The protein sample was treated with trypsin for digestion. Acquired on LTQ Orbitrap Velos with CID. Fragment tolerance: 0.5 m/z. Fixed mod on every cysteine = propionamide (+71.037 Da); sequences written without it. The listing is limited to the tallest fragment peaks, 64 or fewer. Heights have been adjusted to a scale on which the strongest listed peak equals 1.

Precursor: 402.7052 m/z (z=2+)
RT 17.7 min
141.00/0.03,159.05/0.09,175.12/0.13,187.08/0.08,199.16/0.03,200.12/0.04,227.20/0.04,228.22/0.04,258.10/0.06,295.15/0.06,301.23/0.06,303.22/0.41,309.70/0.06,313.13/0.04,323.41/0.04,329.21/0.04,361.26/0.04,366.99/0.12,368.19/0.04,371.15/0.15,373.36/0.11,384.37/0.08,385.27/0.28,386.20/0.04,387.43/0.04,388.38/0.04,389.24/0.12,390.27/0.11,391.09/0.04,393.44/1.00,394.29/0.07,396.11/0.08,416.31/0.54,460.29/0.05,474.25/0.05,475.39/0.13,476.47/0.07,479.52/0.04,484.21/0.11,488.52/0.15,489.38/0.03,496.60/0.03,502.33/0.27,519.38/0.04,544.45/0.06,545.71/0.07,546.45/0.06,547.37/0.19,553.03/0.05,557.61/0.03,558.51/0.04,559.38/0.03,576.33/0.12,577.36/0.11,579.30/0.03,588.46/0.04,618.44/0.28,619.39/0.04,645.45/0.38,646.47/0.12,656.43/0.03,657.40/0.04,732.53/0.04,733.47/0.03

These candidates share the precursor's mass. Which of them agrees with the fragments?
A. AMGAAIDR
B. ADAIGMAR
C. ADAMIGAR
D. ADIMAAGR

Option: C; peptide: ADAMIGAR.

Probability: 99%
Fragment annotation:
mz,ion
159.05,a2
175.12,y1
187.08,b2
228.22,y2-H2O
258.10,b3
303.22,y3
371.15,b4-H2O
389.24,b4
393.44,p-H2O^2
416.31,y4
474.25,a5
484.21,b5-H2O
502.33,b5
547.37,y5
618.44,y6
619.39,y6 isotope